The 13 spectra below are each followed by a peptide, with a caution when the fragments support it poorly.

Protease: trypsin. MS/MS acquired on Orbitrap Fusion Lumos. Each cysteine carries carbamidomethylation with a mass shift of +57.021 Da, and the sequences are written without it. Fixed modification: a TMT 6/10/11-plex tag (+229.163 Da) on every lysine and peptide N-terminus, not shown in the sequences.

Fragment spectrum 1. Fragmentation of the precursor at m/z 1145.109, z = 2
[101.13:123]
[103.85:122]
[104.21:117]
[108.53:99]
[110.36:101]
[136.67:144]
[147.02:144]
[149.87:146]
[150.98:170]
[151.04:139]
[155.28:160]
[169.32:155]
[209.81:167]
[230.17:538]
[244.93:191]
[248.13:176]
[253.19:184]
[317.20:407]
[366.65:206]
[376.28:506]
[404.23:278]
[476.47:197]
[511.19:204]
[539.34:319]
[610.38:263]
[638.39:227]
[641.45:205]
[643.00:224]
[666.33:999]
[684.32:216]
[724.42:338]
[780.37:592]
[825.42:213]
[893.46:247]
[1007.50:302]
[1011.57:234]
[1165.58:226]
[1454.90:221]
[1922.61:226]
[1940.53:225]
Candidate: SSFN[+0.9840]NINASISSINAYK
How sure: 95%
Peak identities:
  230.17 tag ion
  317.20 b1
  376.28 y1
  404.23 b2
  539.34 y2
  610.38 y3
  666.33 b4
  724.42 y4
  780.37 b5
  893.46 b6
  1007.50 b7
  1011.57 y7
  1165.58 b9

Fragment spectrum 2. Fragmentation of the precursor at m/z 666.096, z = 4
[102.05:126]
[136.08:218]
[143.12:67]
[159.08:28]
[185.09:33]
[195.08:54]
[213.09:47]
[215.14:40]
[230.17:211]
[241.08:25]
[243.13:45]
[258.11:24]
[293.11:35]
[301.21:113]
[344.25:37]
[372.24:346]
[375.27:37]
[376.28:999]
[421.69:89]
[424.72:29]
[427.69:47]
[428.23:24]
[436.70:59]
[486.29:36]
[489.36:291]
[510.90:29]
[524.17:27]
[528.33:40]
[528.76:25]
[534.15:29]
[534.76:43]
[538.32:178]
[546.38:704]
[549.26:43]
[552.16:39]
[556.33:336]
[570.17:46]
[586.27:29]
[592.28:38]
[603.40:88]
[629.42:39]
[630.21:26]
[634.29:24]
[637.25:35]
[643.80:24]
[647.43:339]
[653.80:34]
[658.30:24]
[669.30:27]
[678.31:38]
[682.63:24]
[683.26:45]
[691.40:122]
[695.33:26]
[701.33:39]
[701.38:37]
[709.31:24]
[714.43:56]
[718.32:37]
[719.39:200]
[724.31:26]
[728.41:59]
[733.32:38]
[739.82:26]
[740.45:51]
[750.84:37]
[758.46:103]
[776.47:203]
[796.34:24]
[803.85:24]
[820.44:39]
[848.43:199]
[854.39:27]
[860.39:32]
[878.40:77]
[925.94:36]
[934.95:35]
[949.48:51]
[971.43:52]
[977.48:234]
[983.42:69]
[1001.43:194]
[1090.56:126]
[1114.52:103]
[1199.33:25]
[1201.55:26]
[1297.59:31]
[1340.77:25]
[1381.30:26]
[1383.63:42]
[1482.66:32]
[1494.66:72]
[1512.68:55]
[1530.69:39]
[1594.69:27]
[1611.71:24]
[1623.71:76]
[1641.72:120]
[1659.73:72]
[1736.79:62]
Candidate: AAPSYEELSNSQELLETGIK, carrying an aluminium ion in place of three protons (+23.958 Da) at an undetermined site
How sure: 90%
Peak identities:
  102.05 Imm-E
  136.08 Imm-Y
  159.08 internal-TG
  185.09 internal-PS
  215.14 internal-EL-CO
  230.17 tag ion
  243.13 internal-EL
  258.11 internal-QE
  293.11 internal-YE
  301.21 b1
  344.25 a2
  372.24 b2
  376.28 y1
  489.36 y2
  528.33 a4
  538.32 b4-H2O
  546.38 y3
  556.33 b4
  629.42 y4-H2O
  647.43 y4
  691.40 a5
  701.38 b5-H2O
  719.39 b5
  758.46 y5-H2O
  776.47 y5
  820.44 a6
  848.43 b6
  983.42 b7-H2O
  1001.43 b7
  1114.52 b8
  1201.55 b9
  1297.59 b10-H2O
  1512.68 b12-H2O
  1530.69 b12
  1641.72 b13-H2O
  1659.73 b13

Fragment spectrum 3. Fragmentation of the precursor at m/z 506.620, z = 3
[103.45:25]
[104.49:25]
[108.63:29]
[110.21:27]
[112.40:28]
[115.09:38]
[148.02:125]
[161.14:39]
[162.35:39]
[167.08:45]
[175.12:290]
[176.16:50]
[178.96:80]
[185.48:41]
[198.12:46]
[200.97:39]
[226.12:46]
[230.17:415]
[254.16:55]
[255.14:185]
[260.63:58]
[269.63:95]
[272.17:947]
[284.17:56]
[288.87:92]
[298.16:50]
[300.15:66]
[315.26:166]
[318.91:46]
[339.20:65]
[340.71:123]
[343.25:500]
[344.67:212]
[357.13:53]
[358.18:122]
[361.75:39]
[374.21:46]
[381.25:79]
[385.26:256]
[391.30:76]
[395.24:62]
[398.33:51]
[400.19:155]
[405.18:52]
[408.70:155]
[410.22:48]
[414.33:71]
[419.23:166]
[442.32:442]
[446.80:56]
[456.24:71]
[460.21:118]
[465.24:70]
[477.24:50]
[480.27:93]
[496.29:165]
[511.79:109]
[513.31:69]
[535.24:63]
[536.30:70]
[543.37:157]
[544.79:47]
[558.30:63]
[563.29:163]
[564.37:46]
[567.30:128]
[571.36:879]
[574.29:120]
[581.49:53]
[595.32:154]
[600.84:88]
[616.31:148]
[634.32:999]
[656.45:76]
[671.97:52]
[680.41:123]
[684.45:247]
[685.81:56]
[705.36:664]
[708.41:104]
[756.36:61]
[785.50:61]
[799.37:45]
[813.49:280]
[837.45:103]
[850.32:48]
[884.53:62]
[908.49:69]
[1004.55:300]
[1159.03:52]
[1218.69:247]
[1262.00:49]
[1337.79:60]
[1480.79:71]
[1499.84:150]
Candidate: unassigned

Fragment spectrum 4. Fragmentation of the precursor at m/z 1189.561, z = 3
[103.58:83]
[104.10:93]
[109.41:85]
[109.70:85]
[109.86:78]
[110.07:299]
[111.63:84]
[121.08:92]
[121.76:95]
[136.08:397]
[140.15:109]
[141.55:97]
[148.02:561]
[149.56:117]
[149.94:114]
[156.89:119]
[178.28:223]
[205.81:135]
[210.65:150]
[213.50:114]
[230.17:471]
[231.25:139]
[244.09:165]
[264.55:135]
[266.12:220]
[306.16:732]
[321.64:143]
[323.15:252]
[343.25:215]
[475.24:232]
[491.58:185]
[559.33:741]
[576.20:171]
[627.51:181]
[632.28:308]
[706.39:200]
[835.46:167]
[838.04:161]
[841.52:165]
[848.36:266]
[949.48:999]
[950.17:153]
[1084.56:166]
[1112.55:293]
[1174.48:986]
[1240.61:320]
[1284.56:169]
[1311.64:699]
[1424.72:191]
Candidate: ITDFQN[+0.9840]YQAIIGHQAVALDPNDTDQM[+15.9949]DMR
How sure: 80%
Alternative assignments: ITDFQ[+0.9840]NYQAIIGHQAVALDPNDTDQM[+15.9949]DMR - 5%
These differ only in where the modification sits.
Peak identities, taking the likeliest candidate:
  110.07 Imm-H
  136.08 Imm-Y
  230.17 tag ion
  244.09 internal-QN[+0.9840]
  266.12 internal-HQ
  306.16 y2
  323.15 internal-GHQ
  343.25 b1
  559.33 b3
  632.28 y5-CH4SO
  706.39 b4
  848.36 y7-CH4SO
  949.48 b6
  1084.56 a7
  1112.55 b7
  1174.48 y10-CH4SO
  1240.61 b8
  1311.64 b9
  1424.72 b10

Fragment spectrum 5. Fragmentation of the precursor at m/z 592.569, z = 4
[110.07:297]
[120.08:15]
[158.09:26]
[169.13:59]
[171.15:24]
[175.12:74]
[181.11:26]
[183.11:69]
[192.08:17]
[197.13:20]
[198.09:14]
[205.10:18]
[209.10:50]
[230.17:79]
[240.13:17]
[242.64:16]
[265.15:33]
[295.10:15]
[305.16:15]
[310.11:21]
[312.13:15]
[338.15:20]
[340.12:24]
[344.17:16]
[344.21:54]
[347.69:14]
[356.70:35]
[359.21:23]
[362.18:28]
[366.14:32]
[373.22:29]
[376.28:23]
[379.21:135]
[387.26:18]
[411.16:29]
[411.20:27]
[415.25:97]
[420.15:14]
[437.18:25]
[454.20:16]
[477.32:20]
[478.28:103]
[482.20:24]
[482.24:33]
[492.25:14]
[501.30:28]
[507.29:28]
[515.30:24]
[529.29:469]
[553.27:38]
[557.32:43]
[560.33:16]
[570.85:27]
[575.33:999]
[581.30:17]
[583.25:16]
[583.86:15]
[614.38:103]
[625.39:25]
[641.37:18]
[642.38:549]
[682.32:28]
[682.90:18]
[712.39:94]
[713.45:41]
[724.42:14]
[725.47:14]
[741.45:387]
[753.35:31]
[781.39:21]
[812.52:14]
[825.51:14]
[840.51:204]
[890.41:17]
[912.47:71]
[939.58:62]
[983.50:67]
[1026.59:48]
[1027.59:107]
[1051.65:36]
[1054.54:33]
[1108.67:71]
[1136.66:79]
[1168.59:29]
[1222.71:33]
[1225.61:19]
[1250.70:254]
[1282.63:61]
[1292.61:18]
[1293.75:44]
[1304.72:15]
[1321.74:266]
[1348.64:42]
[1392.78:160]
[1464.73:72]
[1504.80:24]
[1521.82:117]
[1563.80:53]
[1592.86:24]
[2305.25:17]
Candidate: NANLIVVMGGNAAEAHPVGFR isolated at M+1
How sure: 55%
Alternative assignments: NANLVIVMGGNAAEAHPVGFR isolated at M+1 - 40%
The order of two neighbouring residues is in doubt.
Peak identities, taking the likeliest candidate:
  110.07 Imm-H
  120.08 Imm-F
  158.09 y1-NH3
  169.13 internal-PV-CO
  175.12 y1
  181.11 internal-AH-CO
  197.13 internal-PV
  205.10 internal-GF
  209.10 internal-AH
  230.17 tag ion
  305.16 y2-NH3
  338.15 internal-EAH
  344.21 b1
  356.70 y6²⁺
  362.18 y3-NH3
  379.21 y3
  387.26 a2
  415.25 b2
  478.28 y4
  492.25 y9²⁺
  501.30 a3
  529.29 b3
  575.33 y5
  614.38 a4
  642.38 b4
  712.39 y6
  912.47 y8
  983.50 y9
  1054.54 y10
  1168.59 y11
  1225.61 y12
  1282.63 y13

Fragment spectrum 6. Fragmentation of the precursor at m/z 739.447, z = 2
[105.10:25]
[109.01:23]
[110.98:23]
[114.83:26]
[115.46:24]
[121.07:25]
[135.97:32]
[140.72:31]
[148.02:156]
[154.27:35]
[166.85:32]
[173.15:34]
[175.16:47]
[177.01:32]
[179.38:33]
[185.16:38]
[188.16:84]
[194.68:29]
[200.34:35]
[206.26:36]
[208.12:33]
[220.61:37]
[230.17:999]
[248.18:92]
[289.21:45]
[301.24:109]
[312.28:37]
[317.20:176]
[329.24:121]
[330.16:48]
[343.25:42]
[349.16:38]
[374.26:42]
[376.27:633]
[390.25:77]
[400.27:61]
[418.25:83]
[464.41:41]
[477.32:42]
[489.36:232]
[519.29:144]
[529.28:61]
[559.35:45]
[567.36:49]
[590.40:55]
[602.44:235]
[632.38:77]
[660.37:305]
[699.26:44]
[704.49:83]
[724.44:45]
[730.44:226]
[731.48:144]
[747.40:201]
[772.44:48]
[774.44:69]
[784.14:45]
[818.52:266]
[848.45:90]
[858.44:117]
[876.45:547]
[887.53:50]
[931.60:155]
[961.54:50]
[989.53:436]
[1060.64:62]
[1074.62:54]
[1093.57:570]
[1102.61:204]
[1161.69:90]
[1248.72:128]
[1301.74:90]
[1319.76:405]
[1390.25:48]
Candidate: STEISELIK
How sure: 99%
Peak identities:
  230.17 tag ion
  289.21 a1
  317.20 b1
  330.16 internal-EIS
  376.27 y1
  390.25 a2
  418.25 b2
  489.36 y2
  519.29 a3
  529.28 b3-H2O
  602.44 y3
  632.38 a4
  660.37 b4
  730.44 prec-H2O²⁺
  731.48 y4
  747.40 b5
  818.52 y5
  848.45 a6
  858.44 b6-H2O
  876.45 b6
  931.60 y6
  961.54 a7
  989.53 b7
  1060.64 y7
  1074.62 a8
  1102.61 b8
  1161.69 y8

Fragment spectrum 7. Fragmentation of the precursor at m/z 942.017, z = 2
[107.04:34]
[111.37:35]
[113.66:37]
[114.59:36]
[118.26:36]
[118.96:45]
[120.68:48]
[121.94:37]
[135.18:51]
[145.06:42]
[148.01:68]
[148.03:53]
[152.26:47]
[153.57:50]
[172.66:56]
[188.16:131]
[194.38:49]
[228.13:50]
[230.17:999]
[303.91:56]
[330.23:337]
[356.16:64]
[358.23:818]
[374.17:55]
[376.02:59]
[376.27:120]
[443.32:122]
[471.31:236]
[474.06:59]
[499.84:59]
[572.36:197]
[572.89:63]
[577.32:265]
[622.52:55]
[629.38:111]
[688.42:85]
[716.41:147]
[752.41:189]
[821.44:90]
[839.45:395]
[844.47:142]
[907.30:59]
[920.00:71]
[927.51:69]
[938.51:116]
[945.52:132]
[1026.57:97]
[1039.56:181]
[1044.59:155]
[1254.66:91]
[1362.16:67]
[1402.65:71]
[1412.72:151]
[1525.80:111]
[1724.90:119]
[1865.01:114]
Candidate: QITGSQTVSGTW[+31.9898]K
How sure: 85%
Alternative assignments: something else - 15%
Peak identities:
  145.06 internal-GS
  230.17 tag ion
  330.23 a1
  358.23 b1
  374.17 internal-TGSQ
  376.27 y1
  443.32 a2
  471.31 b2
  572.36 b3
  577.32 y2-NH3
  629.38 b4
  688.42 a5
  716.41 b5
  752.41 y4
  821.44 y5-H2O
  839.45 y5
  844.47 b6
  927.51 b7-H2O
  938.51 y6
  945.52 b7
  1026.57 b8-H2O
  1039.56 y7
  1044.59 b8
  1254.66 y9
  1412.72 y11
  1525.80 y12

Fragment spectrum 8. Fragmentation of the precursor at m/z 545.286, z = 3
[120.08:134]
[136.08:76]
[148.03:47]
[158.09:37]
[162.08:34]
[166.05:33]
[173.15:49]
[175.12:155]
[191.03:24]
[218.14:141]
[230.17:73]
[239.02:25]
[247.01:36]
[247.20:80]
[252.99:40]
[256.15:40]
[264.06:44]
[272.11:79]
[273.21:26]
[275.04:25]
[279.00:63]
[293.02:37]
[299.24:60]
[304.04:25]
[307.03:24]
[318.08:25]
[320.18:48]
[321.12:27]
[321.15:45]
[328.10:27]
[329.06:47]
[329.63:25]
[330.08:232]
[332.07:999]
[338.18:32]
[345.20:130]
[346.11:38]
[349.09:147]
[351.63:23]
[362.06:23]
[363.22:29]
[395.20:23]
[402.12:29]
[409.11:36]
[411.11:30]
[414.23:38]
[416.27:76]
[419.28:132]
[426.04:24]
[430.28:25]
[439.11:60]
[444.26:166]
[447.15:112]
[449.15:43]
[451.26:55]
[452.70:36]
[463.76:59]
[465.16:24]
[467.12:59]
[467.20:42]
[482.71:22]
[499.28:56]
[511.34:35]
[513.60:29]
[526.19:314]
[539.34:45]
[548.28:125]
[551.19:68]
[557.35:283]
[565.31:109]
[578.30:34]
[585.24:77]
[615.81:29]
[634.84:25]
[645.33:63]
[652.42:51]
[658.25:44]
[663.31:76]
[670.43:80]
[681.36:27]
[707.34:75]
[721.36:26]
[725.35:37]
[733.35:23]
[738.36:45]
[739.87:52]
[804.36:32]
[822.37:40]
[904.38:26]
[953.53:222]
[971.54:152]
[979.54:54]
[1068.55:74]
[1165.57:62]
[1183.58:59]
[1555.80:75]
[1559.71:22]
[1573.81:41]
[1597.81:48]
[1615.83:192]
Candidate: DVLLFVDNIYR + a calcium ion in place of two protons (+37.947 Da) (site open)
How sure: 90%
Peak identities:
  120.08 Imm-F
  136.08 Imm-Y
  158.09 y1-NH3
  175.12 y1
  230.17 tag ion
  321.15 y2-NH3
  338.18 y2
  345.20 b1
  416.27 a2
  444.26 b2
  451.26 y3
  482.71 y7²⁺
  539.34 b3-H2O
  548.28 y4-NH3
  557.35 b3
  565.31 y4
  645.33 y10²⁺
  652.42 b4-H2O
  670.43 b4
  1165.57 b8-H2O
  1183.58 b8

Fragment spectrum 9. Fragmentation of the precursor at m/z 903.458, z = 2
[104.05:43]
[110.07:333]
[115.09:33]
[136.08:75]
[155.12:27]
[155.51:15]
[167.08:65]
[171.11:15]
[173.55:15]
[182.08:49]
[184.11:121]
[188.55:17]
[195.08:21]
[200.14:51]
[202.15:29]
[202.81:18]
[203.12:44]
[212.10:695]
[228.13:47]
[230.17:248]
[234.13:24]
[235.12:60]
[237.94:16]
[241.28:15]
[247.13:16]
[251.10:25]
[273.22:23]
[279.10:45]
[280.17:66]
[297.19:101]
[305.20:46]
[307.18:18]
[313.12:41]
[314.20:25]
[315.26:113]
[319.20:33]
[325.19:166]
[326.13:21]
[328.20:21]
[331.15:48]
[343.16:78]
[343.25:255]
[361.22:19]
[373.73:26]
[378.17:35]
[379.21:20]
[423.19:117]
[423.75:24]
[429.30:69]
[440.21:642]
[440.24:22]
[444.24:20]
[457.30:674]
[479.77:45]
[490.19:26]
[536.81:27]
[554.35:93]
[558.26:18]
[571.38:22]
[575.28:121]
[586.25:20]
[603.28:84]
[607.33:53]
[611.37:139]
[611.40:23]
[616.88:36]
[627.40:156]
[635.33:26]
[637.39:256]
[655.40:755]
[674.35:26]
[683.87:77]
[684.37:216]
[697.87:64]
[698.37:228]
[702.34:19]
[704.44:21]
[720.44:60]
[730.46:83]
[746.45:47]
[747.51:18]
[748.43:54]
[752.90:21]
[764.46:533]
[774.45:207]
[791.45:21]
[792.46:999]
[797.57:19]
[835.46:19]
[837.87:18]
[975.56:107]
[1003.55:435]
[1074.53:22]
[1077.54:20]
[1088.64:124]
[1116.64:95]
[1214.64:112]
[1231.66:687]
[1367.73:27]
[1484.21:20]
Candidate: LNPTHPNIDYVMY
How sure: 99%
Peak identities:
  104.05 Imm-M
  110.07 Imm-H
  136.08 Imm-Y
  182.08 y1
  184.11 internal-NP-CO
  200.14 internal-NI-CO
  212.10 internal-NP
  228.13 internal-NI
  230.17 tag ion
  235.12 internal-HP
  251.10 internal-DY-CO
  279.10 internal-DY
  313.12 y2
  315.26 a1
  325.19 internal-PNI
  343.16 internal-NID
  343.25 b1
  378.17 internal-DYV
  429.30 a2
  440.21 internal-PNID
  457.30 b2
  554.35 b3
  603.28 internal-PNIDY
  607.33 b9-H2O²⁺
  627.40 a4
  637.39 b4-H2O
  655.40 b4
  697.87 b10²⁺
  702.34 internal-PNIDYV
  764.46 a5
  774.45 b5-H2O
  792.46 b5
  975.56 a7
  1003.55 b7
  1088.64 a8
  1116.64 b8
  1214.64 b9-NH3
  1231.66 b9

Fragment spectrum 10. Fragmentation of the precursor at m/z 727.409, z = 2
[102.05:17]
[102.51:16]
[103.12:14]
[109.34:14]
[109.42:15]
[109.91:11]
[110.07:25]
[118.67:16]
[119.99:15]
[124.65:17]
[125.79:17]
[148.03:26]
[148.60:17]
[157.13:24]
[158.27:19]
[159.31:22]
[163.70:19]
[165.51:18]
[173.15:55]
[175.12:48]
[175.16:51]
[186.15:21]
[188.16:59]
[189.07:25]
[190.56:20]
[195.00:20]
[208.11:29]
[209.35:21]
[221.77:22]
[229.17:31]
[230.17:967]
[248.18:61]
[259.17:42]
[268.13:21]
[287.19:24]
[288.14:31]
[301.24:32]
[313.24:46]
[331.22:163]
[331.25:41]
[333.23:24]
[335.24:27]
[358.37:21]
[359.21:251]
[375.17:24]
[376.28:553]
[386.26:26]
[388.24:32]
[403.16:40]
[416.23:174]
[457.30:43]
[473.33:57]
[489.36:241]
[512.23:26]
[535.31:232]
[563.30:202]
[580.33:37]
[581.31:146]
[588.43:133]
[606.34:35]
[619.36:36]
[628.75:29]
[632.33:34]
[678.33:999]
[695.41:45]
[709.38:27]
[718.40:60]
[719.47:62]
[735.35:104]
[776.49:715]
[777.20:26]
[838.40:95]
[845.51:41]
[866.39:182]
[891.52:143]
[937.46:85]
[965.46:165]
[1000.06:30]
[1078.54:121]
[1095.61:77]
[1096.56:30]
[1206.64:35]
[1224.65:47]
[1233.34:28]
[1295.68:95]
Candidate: EGFN[+0.9840]GMVIK
How sure: 99%
Peak identities:
  102.05 Imm-E
  189.07 internal-GM
  230.17 tag ion
  288.14 internal-GMV
  331.22 a1
  359.21 b1
  376.28 y1
  388.24 a2
  403.16 internal-N[+0.9840]GMV
  416.23 b2
  489.36 y2
  535.31 a3
  563.30 b3
  588.43 y3
  678.33 b4
  718.40 prec-H2O²⁺
  719.47 y4
  735.35 b5
  776.49 y5
  838.40 a6
  866.39 b6
  891.52 y6
  937.46 a7
  965.46 b7
  1078.54 b8
  1095.61 y8

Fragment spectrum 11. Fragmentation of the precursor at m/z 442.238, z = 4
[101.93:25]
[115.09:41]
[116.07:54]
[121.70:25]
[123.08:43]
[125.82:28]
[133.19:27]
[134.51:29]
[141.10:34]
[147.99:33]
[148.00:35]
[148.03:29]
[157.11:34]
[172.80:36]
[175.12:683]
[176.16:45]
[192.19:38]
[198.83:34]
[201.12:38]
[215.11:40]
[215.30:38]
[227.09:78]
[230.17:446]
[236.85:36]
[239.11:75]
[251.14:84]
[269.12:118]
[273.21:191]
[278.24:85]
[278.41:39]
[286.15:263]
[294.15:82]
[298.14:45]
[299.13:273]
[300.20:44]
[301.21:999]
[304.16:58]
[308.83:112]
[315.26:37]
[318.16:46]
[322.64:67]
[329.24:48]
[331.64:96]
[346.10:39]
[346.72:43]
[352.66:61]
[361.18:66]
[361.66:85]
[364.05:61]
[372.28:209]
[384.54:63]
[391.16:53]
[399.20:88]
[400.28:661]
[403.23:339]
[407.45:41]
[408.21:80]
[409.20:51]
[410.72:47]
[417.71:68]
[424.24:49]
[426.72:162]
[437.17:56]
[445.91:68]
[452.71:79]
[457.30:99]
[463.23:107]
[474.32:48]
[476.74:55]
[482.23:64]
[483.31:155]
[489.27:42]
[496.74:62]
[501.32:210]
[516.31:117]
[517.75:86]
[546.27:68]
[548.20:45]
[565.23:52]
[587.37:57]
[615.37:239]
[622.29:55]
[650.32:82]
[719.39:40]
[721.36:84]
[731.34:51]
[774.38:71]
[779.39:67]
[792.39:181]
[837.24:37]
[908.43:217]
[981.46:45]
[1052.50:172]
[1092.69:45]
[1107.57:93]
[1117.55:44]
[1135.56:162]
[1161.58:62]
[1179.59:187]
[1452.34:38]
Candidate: AVTNVAELNALVER plus a calcium ion in place of two protons (+37.947 Da), site not determined
How sure: 90%
Peak identities:
  157.11 y1-H2O
  175.12 y1
  201.12 internal-VT
  230.17 tag ion
  273.21 a1
  286.15 y2-H2O
  301.21 b1
  304.16 y2
  372.28 a2
  400.28 b2
  403.23 y3
  482.23 y8-H2O²⁺
  483.31 b3-H2O
  501.32 b3
  516.31 y4
  517.75 y9-H2O²⁺
  587.37 a4
  615.37 b4
  981.46 y8
  1052.50 y9
  1161.58 b9-H2O
  1179.59 b9

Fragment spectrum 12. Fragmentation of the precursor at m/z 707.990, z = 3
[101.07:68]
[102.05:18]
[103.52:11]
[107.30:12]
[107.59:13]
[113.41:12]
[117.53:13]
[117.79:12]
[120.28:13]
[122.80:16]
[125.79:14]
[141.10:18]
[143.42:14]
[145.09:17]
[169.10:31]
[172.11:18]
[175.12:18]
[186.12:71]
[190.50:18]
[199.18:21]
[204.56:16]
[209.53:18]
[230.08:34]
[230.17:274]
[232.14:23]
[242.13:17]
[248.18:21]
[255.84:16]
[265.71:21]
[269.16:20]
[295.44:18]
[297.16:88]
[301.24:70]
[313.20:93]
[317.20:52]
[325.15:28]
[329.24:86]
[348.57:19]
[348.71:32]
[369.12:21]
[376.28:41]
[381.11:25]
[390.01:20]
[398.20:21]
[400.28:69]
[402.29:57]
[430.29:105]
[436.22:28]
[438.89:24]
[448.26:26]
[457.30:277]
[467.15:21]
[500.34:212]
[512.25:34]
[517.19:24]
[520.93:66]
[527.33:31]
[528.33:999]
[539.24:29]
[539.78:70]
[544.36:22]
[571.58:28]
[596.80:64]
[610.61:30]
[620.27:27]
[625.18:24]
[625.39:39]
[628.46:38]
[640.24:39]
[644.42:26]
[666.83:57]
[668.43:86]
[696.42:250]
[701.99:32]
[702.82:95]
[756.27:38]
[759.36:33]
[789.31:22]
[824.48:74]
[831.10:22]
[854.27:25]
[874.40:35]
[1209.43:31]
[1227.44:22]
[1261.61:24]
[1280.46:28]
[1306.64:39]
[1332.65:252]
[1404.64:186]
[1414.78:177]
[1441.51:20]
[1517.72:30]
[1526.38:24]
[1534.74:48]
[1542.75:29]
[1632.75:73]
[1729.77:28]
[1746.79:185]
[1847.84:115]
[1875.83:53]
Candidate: VAGAPAQAAGNNDLDNELD with a calcium ion in place of two protons (+37.947 Da) (unlocalised)
How sure: 90%
Peak identities:
  101.07 Imm-Q
  102.05 Imm-E
  141.10 internal-AP-CO
  169.10 internal-AP
  230.08 internal-DN
  230.17 tag ion
  297.16 internal-PAQ
  301.24 a1
  329.24 b1
  381.11 internal-ND[+37.9469]L
  400.28 b2
  457.30 b3
  500.34 a4
  528.33 b4
  625.39 b5
  668.43 a6
  696.42 b6
  701.99 prec-H2O³⁺
  824.48 b7
  854.27 y7-NH3
  1209.43 y11-H2O
  1227.44 y11
  1280.46 y12-H2O
  1404.64 b13
  1517.72 b14
  1632.75 b15
  1729.77 b16-NH3
  1746.79 b16
  1847.84 a17
  1875.83 b17

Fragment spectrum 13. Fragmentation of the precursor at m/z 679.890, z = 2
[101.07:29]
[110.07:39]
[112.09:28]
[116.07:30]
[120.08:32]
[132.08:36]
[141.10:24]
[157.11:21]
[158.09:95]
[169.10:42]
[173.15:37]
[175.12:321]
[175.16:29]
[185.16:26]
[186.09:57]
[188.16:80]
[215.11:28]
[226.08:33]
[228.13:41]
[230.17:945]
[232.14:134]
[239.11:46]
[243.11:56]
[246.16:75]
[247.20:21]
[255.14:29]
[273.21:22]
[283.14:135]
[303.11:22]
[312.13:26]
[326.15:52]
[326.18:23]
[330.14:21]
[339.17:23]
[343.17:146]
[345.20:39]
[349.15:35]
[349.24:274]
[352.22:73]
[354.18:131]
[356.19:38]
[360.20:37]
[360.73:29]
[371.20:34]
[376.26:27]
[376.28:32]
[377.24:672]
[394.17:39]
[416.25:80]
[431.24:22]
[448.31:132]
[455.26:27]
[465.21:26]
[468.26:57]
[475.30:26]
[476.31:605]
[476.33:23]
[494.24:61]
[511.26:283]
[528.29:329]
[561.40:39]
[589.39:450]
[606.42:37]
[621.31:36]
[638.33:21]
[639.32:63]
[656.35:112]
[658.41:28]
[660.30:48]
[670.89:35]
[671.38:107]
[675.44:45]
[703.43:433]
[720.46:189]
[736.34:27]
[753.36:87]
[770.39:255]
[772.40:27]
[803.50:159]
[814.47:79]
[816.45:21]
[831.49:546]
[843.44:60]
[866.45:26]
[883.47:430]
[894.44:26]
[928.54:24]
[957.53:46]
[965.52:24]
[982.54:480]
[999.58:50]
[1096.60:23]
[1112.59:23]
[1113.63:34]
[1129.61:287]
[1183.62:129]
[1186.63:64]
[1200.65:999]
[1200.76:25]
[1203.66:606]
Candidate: FVLNQPANAR
How sure: 99%
Peak identities:
  101.07 Imm-Q
  112.09 Imm-R-NH3
  120.08 Imm-F
  141.10 internal-PA-CO
  157.11 y1-H2O
  158.09 y1-NH3
  169.10 internal-PA
  175.12 y1
  186.09 internal-AN
  215.11 internal-NQ-CO
  228.13 internal-LN
  230.17 tag ion
  243.11 internal-NQ
  246.16 y2
  283.14 internal-PAN
  343.17 y3-NH3
  349.24 a1
  354.18 internal-PANA
  356.19 internal-LNQ
  360.20 y3
  377.24 b1
  431.24 y4
  448.31 a2
  455.26 internal-VLNQ
  476.31 b2
  511.26 y5-NH3
  528.29 y5
  561.40 a3
  589.39 b3
  639.32 y6-NH3
  656.35 y6
  670.89 prec-H2O²⁺
  671.38 prec-NH3²⁺
  675.44 a4
  703.43 b4
  753.36 y7-NH3
  770.39 y7
  803.50 a5
  814.47 b5-NH3
  831.49 b5
  866.45 y8-NH3
  883.47 y8
  928.54 b6
  965.52 y9-NH3
  982.54 y9
  999.58 b7
  1096.60 b8-NH3
  1113.63 b8